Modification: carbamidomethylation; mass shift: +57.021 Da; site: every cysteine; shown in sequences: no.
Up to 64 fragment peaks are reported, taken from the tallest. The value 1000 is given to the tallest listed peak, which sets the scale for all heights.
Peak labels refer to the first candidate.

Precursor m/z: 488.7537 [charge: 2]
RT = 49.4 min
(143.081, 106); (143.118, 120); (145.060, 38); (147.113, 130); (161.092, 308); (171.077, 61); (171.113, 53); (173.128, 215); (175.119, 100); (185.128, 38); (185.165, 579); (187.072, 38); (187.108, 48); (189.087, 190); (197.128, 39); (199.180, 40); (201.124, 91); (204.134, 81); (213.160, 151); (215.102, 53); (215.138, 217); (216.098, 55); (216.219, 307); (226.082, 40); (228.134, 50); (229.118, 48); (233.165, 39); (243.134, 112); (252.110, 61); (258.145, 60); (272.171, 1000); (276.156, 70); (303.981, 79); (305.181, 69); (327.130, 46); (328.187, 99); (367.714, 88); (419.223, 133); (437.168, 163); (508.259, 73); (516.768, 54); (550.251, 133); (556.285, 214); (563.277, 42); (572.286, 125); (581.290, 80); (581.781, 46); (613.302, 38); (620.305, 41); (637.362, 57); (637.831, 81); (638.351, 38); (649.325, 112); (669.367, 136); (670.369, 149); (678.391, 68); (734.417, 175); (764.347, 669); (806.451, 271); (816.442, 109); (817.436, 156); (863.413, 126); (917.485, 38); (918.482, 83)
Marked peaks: 147.113: y1, 276.156: y2, 649.325: y5, 764.347: y6, 863.413: y7, 213.160: b2, 328.187: b3, 258.145: y2-H2O, 185.165: a2
Match: IVDELMEK
Certainty: confident, 98%
Close rivals: none
Chemical formula: C42H73N9O15S | Calculated monoisotopic mass: 975.4947 Da | Matched intensity: 24% | Bond coverage: 5 of 7 | Taxon: Bos taurus | Residues whose order the peaks leave open: E4-M6
Probably co-isolated: TSLENTFIHNTGK (3+), giving 189.087: b2, 204.134: y2, 305.181: y3, 419.223: y4, 556.285: y5, 669.367: y6, 917.485: y8

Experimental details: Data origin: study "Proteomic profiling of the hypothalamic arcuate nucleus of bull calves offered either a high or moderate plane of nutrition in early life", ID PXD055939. Sampled organism(s): Bos taurus. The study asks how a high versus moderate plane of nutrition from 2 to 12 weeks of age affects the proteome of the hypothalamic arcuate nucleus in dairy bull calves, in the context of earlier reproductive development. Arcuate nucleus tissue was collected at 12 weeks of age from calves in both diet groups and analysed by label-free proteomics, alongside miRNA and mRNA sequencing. Recorded for this sample: material: hypothalamic arcuate nucleus. Digestion enzyme: trypsin. Instrument used: Q Exactive HF. Fragmentation used: HCD.